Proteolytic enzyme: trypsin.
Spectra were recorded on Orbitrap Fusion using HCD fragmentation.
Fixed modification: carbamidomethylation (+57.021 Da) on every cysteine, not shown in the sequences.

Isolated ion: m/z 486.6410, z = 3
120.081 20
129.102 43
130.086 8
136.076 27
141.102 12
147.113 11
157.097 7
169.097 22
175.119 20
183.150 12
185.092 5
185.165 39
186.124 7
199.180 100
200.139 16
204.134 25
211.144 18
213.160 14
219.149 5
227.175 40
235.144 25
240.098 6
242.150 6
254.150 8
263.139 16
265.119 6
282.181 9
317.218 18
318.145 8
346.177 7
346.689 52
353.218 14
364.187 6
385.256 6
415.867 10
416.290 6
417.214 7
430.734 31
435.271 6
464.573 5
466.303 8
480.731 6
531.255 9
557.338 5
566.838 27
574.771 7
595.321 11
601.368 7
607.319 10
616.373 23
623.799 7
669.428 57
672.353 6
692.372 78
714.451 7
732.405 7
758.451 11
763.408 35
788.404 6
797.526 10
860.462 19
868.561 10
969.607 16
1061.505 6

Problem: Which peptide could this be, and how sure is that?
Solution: LIVYTAKPGVVIGK
Certainty: 99%
Competing matches: none in contention

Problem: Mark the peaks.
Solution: 147.113 is y1 +K, 204.134 is y2 +G, 317.218 is y3 +I, 416.290 is y4 +V, 669.428 is y7 +PGV, 797.526 is y8 +K, 868.561 is y9 +A, 969.607 is y10 +T, 566.838 is y11^2 +Y, 616.373 is y12^2 +V, 227.175 is b2 +LI, 129.102 is y1-18, 130.086 is y1-17, 186.124 is y2-18, 199.180 is a2, 254.150 is internal PGV, 346.177 is internal VYT-18, 353.218 is internal PGVV, 364.187 is internal VYT, 466.303 is internal PGVVI, 136.076 is Y immonium

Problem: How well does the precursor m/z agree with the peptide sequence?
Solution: The computed m/z is 486.6412; the error is therefore -0.4 ppm.

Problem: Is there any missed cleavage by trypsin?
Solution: Zero.

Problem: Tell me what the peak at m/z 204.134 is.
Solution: m/z 204.134 is due to y2, that is, the last 2 residues (GK), charge 1+.

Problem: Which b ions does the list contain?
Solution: b2.